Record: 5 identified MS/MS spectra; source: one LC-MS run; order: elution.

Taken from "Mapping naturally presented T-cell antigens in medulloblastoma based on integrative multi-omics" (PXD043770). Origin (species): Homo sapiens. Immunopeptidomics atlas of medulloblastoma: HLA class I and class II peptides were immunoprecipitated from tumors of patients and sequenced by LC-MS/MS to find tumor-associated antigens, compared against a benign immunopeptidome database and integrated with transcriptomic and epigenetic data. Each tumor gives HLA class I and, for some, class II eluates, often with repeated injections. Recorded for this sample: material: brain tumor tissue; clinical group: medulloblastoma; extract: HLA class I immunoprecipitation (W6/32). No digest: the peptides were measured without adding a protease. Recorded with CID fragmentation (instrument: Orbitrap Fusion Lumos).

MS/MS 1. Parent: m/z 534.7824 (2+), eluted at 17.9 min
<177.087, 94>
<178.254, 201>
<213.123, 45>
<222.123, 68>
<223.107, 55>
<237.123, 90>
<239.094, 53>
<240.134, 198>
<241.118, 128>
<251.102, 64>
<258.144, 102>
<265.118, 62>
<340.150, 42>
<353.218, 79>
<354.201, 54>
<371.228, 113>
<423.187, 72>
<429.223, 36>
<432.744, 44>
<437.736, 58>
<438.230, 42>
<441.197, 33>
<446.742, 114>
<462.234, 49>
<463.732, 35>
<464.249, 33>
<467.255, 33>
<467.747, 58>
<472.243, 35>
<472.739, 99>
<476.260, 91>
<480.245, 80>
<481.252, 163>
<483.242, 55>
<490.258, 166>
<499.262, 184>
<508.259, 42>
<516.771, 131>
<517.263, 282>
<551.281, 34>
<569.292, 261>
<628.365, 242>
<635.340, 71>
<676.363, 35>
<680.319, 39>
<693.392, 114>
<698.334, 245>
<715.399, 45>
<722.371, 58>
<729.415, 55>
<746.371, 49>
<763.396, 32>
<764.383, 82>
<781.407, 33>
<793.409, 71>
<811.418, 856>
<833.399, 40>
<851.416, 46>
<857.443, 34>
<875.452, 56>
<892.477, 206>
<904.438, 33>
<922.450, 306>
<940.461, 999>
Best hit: KELEKTYSA
Confidence in the match: 99%
Alternative assignments: nothing close
Modified residues: none
Calculated monoisotopic mass: 1067.5499 Da
Residues the ladder does not order: none
Marked peaks:
<177.087, 94> = y2
<178.254, 201> = n/a
<213.123, 45> = n/a
<222.123, 68> = n/a
<223.107, 55> = int. YS-CO
<237.123, 90> = int. TY-CO
<239.094, 53> = n/a
<240.134, 198> = b2-H2O
<241.118, 128> = b2-NH3
<251.102, 64> = int. YS
<258.144, 102> = b2
<265.118, 62> = int. TY
<340.150, 42> = y3
<353.218, 79> = b3-H2O
<354.201, 54> = b3-NH3
<371.228, 113> = b3
<423.187, 72> = y4-H2O
<429.223, 36> = n/a
<432.744, 44> = n/a
<437.736, 58> = b7-H2O 2+
<438.230, 42> = b7-NH3 2+
<441.197, 33> = y4
<446.742, 114> = b7 2+
<462.234, 49> = n/a
<463.732, 35> = n/a
<464.249, 33> = n/a
<467.255, 33> = n/a
<467.747, 58> = n/a
<472.243, 35> = n/a
<472.739, 99> = n/a
<476.260, 91> = n/a
<480.245, 80> = int. KTYS
<481.252, 163> = b8-H2O 2+
<483.242, 55> = b4-NH3
<490.258, 166> = b8 2+
<499.262, 184> = n/a
<508.259, 42> = n/a
<516.771, 131> = n/a
<517.263, 282> = n/a
<551.281, 34> = y5-H2O
<569.292, 261> = y5
<628.365, 242> = b5
<635.340, 71> = n/a
<676.363, 35> = n/a
<680.319, 39> = y6-H2O
<693.392, 114> = n/a
<698.334, 245> = y6
<715.399, 45> = n/a
<722.371, 58> = n/a
<729.415, 55> = b6
<746.371, 49> = n/a
<763.396, 32> = n/a
<764.383, 82> = n/a
<781.407, 33> = n/a
<793.409, 71> = y7-H2O
<811.418, 856> = y7
<833.399, 40> = n/a
<851.416, 46> = n/a
<857.443, 34> = n/a
<875.452, 56> = b7-NH3
<892.477, 206> = b7
<904.438, 33> = n/a
<922.450, 306> = y8-H2O
<940.461, 999> = y8

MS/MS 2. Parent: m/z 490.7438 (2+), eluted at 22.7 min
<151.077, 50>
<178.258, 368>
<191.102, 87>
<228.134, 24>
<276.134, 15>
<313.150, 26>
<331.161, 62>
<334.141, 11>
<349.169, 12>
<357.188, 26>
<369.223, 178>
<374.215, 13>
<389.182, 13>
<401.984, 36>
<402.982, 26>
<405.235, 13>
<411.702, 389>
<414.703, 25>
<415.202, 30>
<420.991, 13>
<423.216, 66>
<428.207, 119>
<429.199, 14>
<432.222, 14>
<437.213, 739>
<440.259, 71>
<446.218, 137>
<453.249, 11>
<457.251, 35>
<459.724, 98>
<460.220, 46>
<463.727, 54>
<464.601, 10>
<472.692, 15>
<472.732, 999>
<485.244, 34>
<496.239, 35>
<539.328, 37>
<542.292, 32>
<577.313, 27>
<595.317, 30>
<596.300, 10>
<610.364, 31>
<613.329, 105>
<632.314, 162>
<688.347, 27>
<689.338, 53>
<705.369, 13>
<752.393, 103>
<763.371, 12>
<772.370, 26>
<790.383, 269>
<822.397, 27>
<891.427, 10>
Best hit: REAQFGTTA
Confidence in the match: 99%
Alternative assignments: nothing close
Modified residues: none
Calculated monoisotopic mass: 979.4723 Da
Residues the ladder does not order: R1-A3
Marked peaks:
<151.077, 50> = n/a
<178.258, 368> = n/a
<191.102, 87> = y2
<228.134, 24> = n/a
<276.134, 15> = n/a
<313.150, 26> = n/a
<331.161, 62> = y4-H2O
<334.141, 11> = n/a
<349.169, 12> = y4
<357.188, 26> = b3
<369.223, 178> = n/a
<374.215, 13> = n/a
<389.182, 13> = n/a
<401.984, 36> = n/a
<402.982, 26> = n/a
<405.235, 13> = n/a
<411.702, 389> = n/a
<414.703, 25> = n/a
<415.202, 30> = n/a
<420.991, 13> = n/a
<423.216, 66> = n/a
<428.207, 119> = n/a
<429.199, 14> = n/a
<432.222, 14> = n/a
<437.213, 739> = b8-H2O 2+
<440.259, 71> = n/a
<446.218, 137> = b8 2+
<453.249, 11> = n/a
<457.251, 35> = a4
<459.724, 98> = n/a
<460.220, 46> = n/a
<463.727, 54> = n/a
<464.601, 10> = n/a
<472.692, 15> = n/a
<472.732, 999> = n/a
<485.244, 34> = b4
<496.239, 35> = y5
<539.328, 37> = n/a
<542.292, 32> = n/a
<577.313, 27> = n/a
<595.317, 30> = n/a
<596.300, 10> = n/a
<610.364, 31> = n/a
<613.329, 105> = n/a
<632.314, 162> = b5
<688.347, 27> = n/a
<689.338, 53> = b6
<705.369, 13> = n/a
<752.393, 103> = n/a
<763.371, 12> = n/a
<772.370, 26> = b7-H2O
<790.383, 269> = b7
<822.397, 27> = n/a
<891.427, 10> = b8

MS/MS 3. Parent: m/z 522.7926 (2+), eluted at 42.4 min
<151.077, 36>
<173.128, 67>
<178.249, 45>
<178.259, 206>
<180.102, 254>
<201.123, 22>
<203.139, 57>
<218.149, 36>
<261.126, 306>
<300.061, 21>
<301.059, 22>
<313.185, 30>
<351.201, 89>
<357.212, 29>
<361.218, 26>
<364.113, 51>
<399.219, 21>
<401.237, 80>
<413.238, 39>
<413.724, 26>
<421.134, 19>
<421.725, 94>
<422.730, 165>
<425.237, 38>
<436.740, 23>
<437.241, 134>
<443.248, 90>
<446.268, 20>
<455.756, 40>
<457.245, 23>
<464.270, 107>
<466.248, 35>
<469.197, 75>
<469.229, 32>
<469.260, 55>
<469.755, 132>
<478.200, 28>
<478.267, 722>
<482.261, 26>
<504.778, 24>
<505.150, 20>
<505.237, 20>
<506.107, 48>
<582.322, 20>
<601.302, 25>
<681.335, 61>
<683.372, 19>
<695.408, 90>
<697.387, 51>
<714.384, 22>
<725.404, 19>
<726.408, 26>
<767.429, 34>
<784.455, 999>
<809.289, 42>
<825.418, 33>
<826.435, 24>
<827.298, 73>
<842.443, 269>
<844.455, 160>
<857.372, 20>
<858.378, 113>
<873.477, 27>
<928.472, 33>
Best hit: IM[+15.9949]PKDIQLA
Confidence in the match: 99%
Alternative assignments: nothing close
Modified residues: oxidation on M2
Calculated monoisotopic mass: 1043.5685 Da
Residues the ladder does not order: P3-D5
Marked peaks:
<151.077, 36> = n/a
<173.128, 67> = n/a
<178.249, 45> = n/a
<178.259, 206> = n/a
<180.102, 254> = n/a
<201.123, 22> = n/a
<203.139, 57> = y2
<218.149, 36> = n/a
<261.126, 306> = b2
<300.061, 21> = n/a
<301.059, 22> = n/a
<313.185, 30> = y3-H2O
<351.201, 89> = n/a
<357.212, 29> = int. KDI
<361.218, 26> = n/a
<364.113, 51> = n/a
<399.219, 21> = n/a
<401.237, 80> = n/a
<413.238, 39> = n/a
<413.724, 26> = n/a
<421.134, 19> = n/a
<421.725, 94> = b7 2+
<422.730, 165> = n/a
<425.237, 38> = n/a
<436.740, 23> = n/a
<437.241, 134> = n/a
<443.248, 90> = n/a
<446.268, 20> = n/a
<455.756, 40> = n/a
<457.245, 23> = y8-H2O 2+
<464.270, 107> = n/a
<466.248, 35> = y8 2+
<469.197, 75> = n/a
<469.229, 32> = n/a
<469.260, 55> = b8-H2O 2+
<469.755, 132> = b8-NH3 2+
<478.200, 28> = n/a
<478.267, 722> = b8 2+
<482.261, 26> = n/a
<504.778, 24> = n/a
<505.150, 20> = n/a
<505.237, 20> = n/a
<506.107, 48> = n/a
<582.322, 20> = int. PKDIQ
<601.302, 25> = b5
<681.335, 61> = n/a
<683.372, 19> = n/a
<695.408, 90> = int. PKDIQL
<697.387, 51> = n/a
<714.384, 22> = b6
<725.404, 19> = n/a
<726.408, 26> = n/a
<767.429, 34> = y7-NH3
<784.455, 999> = y7
<809.289, 42> = n/a
<825.418, 33> = b7-NH3
<826.435, 24> = n/a
<827.298, 73> = n/a
<842.443, 269> = b7
<844.455, 160> = n/a
<857.372, 20> = n/a
<858.378, 113> = n/a
<873.477, 27> = n/a
<928.472, 33> = n/a

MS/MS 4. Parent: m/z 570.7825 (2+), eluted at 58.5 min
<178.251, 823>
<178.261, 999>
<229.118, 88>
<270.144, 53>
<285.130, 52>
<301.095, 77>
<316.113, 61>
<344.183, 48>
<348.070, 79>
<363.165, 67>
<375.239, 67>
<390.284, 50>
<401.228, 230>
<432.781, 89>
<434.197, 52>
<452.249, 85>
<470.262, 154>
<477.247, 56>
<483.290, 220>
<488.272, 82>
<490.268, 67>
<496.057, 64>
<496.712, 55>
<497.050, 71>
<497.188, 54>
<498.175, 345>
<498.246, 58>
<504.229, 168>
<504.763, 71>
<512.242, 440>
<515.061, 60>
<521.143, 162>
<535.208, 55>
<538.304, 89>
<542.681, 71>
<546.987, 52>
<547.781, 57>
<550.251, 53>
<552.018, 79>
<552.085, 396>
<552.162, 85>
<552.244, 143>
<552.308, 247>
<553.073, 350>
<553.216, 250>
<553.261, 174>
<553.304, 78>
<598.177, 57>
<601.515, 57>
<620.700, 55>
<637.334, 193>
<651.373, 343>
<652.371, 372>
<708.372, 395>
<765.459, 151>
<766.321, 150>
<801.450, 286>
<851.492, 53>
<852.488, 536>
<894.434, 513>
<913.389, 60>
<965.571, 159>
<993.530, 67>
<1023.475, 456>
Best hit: KVFDFAGEEV
Confidence in the match: 99%
Alternative assignments: nothing close
Modified residues: none
Calculated monoisotopic mass: 1139.5499 Da
Residues the ladder does not order: K1-V2, G7-E8
Marked peaks:
<178.251, 823> = n/a
<178.261, 999> = n/a
<229.118, 88> = y2-H2O
<270.144, 53> = n/a
<285.130, 52> = n/a
<301.095, 77> = n/a
<316.113, 61> = int. GEE
<344.183, 48> = n/a
<348.070, 79> = n/a
<363.165, 67> = n/a
<375.239, 67> = b3
<390.284, 50> = n/a
<401.228, 230> = n/a
<432.781, 89> = n/a
<434.197, 52> = n/a
<452.249, 85> = n/a
<470.262, 154> = n/a
<477.247, 56> = n/a
<483.290, 220> = n/a
<488.272, 82> = n/a
<490.268, 67> = b4
<496.057, 64> = n/a
<496.712, 55> = n/a
<497.050, 71> = n/a
<497.188, 54> = n/a
<498.175, 345> = n/a
<498.246, 58> = n/a
<504.229, 168> = y5
<504.763, 71> = n/a
<512.242, 440> = b9 2+
<515.061, 60> = n/a
<521.143, 162> = n/a
<535.208, 55> = n/a
<538.304, 89> = n/a
<542.681, 71> = n/a
<546.987, 52> = n/a
<547.781, 57> = n/a
<550.251, 53> = n/a
<552.018, 79> = n/a
<552.085, 396> = n/a
<552.162, 85> = n/a
<552.244, 143> = n/a
<552.308, 247> = n/a
<553.073, 350> = n/a
<553.216, 250> = n/a
<553.261, 174> = n/a
<553.304, 78> = n/a
<598.177, 57> = n/a
<601.515, 57> = n/a
<620.700, 55> = n/a
<637.334, 193> = b5
<651.373, 343> = n/a
<652.371, 372> = n/a
<708.372, 395> = b6
<765.459, 151> = n/a
<766.321, 150> = y7
<801.450, 286> = n/a
<851.492, 53> = n/a
<852.488, 536> = n/a
<894.434, 513> = b8
<913.389, 60> = y8
<965.571, 159> = n/a
<993.530, 67> = n/a
<1023.475, 456> = b9

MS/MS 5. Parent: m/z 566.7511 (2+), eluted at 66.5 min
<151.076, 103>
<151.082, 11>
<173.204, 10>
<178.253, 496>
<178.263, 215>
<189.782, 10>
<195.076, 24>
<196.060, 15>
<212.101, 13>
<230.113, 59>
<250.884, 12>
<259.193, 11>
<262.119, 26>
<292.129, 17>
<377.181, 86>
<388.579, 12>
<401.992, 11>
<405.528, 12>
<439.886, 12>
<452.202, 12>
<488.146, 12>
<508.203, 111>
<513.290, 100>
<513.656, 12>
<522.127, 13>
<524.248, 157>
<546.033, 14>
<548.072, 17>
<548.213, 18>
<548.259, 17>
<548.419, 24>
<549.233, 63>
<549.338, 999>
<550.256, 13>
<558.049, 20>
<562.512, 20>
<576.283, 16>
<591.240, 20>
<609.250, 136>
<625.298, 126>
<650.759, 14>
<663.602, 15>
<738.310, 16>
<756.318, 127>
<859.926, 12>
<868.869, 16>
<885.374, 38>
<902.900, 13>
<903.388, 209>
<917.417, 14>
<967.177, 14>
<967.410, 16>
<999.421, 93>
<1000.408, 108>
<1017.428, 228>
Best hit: SEYQTFFNP
Confidence in the match: 99%
Alternative assignments: nothing close
Modified residues: none
Calculated monoisotopic mass: 1131.4873 Da
Residues the ladder does not order: S1-Q4
Marked peaks:
<151.076, 103> = n/a
<151.082, 11> = n/a
<173.204, 10> = n/a
<178.253, 496> = n/a
<178.263, 215> = n/a
<189.782, 10> = n/a
<195.076, 24> = n/a
<196.060, 15> = n/a
<212.101, 13> = y2-H2O
<230.113, 59> = y2
<250.884, 12> = n/a
<259.193, 11> = n/a
<262.119, 26> = n/a
<292.129, 17> = n/a
<377.181, 86> = y3
<388.579, 12> = n/a
<401.992, 11> = n/a
<405.528, 12> = n/a
<439.886, 12> = n/a
<452.202, 12> = n/a
<488.146, 12> = n/a
<508.203, 111> = b4
<513.290, 100> = n/a
<513.656, 12> = n/a
<522.127, 13> = n/a
<524.248, 157> = y4
<546.033, 14> = n/a
<548.072, 17> = n/a
<548.213, 18> = n/a
<548.259, 17> = n/a
<548.419, 24> = n/a
<549.233, 63> = n/a
<549.338, 999> = n/a
<550.256, 13> = n/a
<558.049, 20> = n/a
<562.512, 20> = n/a
<576.283, 16> = n/a
<591.240, 20> = b5-H2O
<609.250, 136> = b5
<625.298, 126> = y5
<650.759, 14> = n/a
<663.602, 15> = n/a
<738.310, 16> = b6-H2O
<756.318, 127> = b6
<859.926, 12> = n/a
<868.869, 16> = n/a
<885.374, 38> = b7-H2O
<902.900, 13> = n/a
<903.388, 209> = b7
<917.417, 14> = n/a
<967.177, 14> = n/a
<967.410, 16> = n/a
<999.421, 93> = b8-H2O
<1000.408, 108> = b8-NH3
<1017.428, 228> = b8